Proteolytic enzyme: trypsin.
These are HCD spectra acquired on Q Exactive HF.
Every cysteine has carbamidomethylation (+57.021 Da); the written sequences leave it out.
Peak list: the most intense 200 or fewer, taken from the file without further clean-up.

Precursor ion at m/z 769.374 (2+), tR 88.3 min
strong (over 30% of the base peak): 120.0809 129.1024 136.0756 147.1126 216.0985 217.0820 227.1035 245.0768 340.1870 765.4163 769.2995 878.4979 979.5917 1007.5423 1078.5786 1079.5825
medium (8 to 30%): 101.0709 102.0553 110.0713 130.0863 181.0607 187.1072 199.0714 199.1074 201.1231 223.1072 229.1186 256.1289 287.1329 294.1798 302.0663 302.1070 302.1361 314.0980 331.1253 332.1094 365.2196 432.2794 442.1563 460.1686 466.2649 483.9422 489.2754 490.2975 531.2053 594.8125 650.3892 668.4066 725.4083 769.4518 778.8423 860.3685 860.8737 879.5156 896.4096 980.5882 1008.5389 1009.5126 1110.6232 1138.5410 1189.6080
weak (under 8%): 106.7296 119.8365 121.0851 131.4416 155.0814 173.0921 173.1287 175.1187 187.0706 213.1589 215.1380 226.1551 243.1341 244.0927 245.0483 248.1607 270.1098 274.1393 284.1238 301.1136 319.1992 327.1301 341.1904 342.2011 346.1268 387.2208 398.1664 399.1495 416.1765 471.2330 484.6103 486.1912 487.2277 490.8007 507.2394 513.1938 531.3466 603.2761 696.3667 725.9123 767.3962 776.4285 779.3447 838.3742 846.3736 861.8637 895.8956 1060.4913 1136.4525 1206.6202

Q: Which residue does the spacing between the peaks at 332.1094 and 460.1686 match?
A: The peaks are 128.0592 apart, matching glutamine (Q) with residue mass 128.0586.

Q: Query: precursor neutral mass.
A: First m/z − 1.00728, then × 2: 1536.733 Da.

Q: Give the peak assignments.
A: 147.1126 [y1 +K], 294.1798 [y2 +F], 365.2196 [y3 +A], 466.2649 [y4 +T], 650.3892 [y6 +AL], 765.4163 [y7 +D], 878.4979 [y8 +I], 1007.5423 [y9 +E], 1078.5786 [y10 +A], 245.0768 [b2 +DE], 332.1094 [b3 +S], 460.1686 [b4 +Q], 531.2053 [b5 +A], 129.1024 [y1-H2O], 130.0863 [y1-NH3], 1189.6080 [y11-NH3], 594.8125 [y11-H2O++], 314.0980 [b3-H2O], 442.1563 [b4-H2O], 513.1938 [b5-H2O], 217.0820 [a2], 155.0814 [internal TA-H2O], 173.0921 [internal TA], 187.0706 [internal DA], 201.1231 [internal ID-CO], 215.1380 [internal LT], 216.0985 [internal SQ], 229.1186 [internal ID], 243.1341 [internal EI], 287.1329 [internal SQA], 416.1765 [internal ESQA], 101.0709 [imm Q], 102.0553 [imm E], 120.0809 [imm F], 121.0851 [imm F iso1], 1008.5389 [y9 iso1], 1079.5825 [y10 iso1]

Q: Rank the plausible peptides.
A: DESQAEIDALTAFK
Reliability: almost certain

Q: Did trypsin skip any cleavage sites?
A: No missed cleavages.